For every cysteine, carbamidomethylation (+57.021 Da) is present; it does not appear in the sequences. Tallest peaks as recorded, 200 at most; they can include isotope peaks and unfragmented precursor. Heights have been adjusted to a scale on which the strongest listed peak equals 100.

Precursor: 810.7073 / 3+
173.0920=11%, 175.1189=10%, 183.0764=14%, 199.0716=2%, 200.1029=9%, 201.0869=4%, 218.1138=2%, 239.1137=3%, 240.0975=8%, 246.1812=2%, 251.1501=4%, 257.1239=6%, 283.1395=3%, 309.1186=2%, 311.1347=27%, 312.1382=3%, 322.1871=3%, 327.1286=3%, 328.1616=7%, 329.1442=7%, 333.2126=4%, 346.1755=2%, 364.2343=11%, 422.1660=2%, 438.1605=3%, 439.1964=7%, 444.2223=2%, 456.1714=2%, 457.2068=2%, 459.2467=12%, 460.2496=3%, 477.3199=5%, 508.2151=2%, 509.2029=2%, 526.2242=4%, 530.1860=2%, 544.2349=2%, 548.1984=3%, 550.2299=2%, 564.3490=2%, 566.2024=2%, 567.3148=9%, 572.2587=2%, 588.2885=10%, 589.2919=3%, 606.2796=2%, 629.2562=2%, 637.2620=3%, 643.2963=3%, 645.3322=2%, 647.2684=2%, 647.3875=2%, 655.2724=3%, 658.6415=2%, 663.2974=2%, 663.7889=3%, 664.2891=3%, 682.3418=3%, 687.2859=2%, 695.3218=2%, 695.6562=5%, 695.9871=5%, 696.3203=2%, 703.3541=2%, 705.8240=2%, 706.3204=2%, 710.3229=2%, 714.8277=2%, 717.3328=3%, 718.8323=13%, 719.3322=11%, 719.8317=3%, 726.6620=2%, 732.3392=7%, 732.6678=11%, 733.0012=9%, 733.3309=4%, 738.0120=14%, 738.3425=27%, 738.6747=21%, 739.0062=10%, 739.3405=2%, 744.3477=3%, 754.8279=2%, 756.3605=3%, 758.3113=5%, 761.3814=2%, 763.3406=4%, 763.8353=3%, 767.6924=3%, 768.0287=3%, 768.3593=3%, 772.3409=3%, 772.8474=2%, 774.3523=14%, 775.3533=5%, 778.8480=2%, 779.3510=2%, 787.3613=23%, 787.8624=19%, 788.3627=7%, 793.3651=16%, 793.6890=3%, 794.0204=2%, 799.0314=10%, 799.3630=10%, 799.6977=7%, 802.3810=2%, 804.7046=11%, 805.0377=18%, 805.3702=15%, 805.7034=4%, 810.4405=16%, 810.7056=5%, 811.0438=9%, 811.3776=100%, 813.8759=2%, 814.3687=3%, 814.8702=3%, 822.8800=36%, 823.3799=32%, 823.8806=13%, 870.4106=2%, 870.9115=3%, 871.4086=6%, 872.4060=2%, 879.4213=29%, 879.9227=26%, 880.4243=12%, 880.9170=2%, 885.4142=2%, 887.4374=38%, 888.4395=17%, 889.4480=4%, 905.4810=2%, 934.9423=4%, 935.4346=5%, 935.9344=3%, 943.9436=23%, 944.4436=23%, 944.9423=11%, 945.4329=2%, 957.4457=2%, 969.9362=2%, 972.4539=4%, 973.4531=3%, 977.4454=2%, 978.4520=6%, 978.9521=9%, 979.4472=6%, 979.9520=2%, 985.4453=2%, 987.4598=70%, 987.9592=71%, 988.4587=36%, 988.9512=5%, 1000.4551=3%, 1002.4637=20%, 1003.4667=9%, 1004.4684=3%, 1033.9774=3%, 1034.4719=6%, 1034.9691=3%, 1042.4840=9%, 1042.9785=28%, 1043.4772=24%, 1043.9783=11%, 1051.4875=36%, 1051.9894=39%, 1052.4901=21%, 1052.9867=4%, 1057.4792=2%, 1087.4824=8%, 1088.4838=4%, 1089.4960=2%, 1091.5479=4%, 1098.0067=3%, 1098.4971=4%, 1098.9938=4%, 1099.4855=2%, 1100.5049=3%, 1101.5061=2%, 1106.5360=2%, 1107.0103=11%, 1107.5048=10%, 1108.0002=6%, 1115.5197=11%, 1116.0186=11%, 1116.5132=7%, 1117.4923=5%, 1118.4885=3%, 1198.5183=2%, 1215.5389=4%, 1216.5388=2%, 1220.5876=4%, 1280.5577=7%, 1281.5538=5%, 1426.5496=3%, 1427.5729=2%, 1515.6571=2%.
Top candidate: EAQQSEIAHRYN(+0.98)DLGEEHFR
How sure: secure
Other contenders: none
Monoisotopic mass: 2429.0996 Da
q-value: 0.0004
Precursor neutral mass: 2429.100 Da
Identified fragments:
173.0920,a2
175.1189,y1
183.0764,b2-H2O
200.1029,internal AQ
201.0869,b2
257.1239,internal QQ
311.1347,b3-H2O
312.1382,b3-H2O M+1
322.1871,y2
328.1616,internal AQQ
329.1442,b3
439.1964,b4-H2O
444.2223,y7²⁺
457.2068,b4
459.2467,y3
460.2496,y3 M+1
526.2242,b5-H2O
544.2349,b5
550.2299,internal RYN(+0.98)D
572.2587,internal HRYN(+0.98)
588.2885,y4
589.2919,y4 M+1
655.2724,b6-H2O
705.8240,b12-H2O²⁺
706.3204,b12-NH3²⁺
710.3229,y11-NH3²⁺
714.8277,b12²⁺
717.3328,y5
718.8323,y11²⁺
719.3322,y11²⁺ M+1
719.8317,y11²⁺ M+2
763.3406,b13-H2O²⁺
763.8353,b13-H2O²⁺ M+1
767.6924,y19³⁺
768.0287,y19³⁺ M+1
768.3593,y19³⁺ M+2
772.3409,b13²⁺
772.8474,b13²⁺ M+1
774.3523,y6
775.3533,y6 M+1
778.8480,y12-NH3²⁺
779.3510,y12-NH3²⁺ M+1
787.3613,y12²⁺
787.8624,y12²⁺ M+1
788.3627,y12²⁺ M+2
804.7046,precursor-H2O³⁺
805.0377,precursor-H2O³⁺ M+1
805.3702,precursor-H2O³⁺ M+2
805.7034,precursor-H2O³⁺ M+3
810.7056,precursor³⁺
811.0438,precursor³⁺ M+1
813.8759,y13-H2O²⁺
814.3687,y13-NH3²⁺
814.8702,y13-NH3²⁺ M+1
822.8800,y13²⁺
823.3799,y13²⁺ M+1
823.8806,y13²⁺ M+2
870.4106,y7-NH3
879.4213,y14²⁺
879.9227,y14²⁺ M+1
880.4243,y14²⁺ M+2
887.4374,y7
888.4395,y7 M+1
889.4480,y7 M+2
934.9423,y15-H2O²⁺
935.4346,y15-NH3²⁺
935.9344,y15-NH3²⁺ M+1
943.9436,y15²⁺
944.4436,y15²⁺ M+1
944.9423,y15²⁺ M+2
978.4520,y16-H2O²⁺
978.9521,y16-NH3²⁺
979.4472,y16-NH3²⁺ M+1
979.9520,y16-NH3²⁺ M+2
985.4453,y8-NH3
987.4598,y16²⁺
987.9592,y16²⁺ M+1
988.4587,y16²⁺ M+2
1002.4637,y8
1003.4667,y8 M+1
1004.4684,y8 M+2
1042.4840,y17-H2O²⁺
1042.9785,y17-NH3²⁺
1043.4772,y17-NH3²⁺ M+1
1043.9783,y17-NH3²⁺ M+2
1051.4875,y17²⁺
1051.9894,y17²⁺ M+1
1052.4901,y17²⁺ M+2
1052.9867,y17²⁺ M+3
1107.0103,y18-NH3²⁺
1107.5048,y18-NH3²⁺ M+1
1108.0002,y18-NH3²⁺ M+2
1115.5197,y18²⁺
1116.0186,y18²⁺ M+1
1116.5132,y18²⁺ M+2
1117.4923,y9
1118.4885,y9 M+1
1280.5577,y10
1281.5538,y10 M+1

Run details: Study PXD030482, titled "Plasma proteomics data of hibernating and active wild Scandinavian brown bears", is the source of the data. The biological material was derived from Ursus arctos arctos. EDTA plasma denatured with deoxycholate, reduced, alkylated, 50K MWCO filtration, permeate trypsin digested, StageTip desalted; nanoLC (C18, 60 min gradient) Q Exactive HF, data-dependent top-20 HCD, positive mode. Sample details: material: blood plasma (EDTA); extract: 50K MWCO filter permeate. The proteins underwent trypsin digestion. Mass spectrometer Q Exactive HF, fragmentation HCD.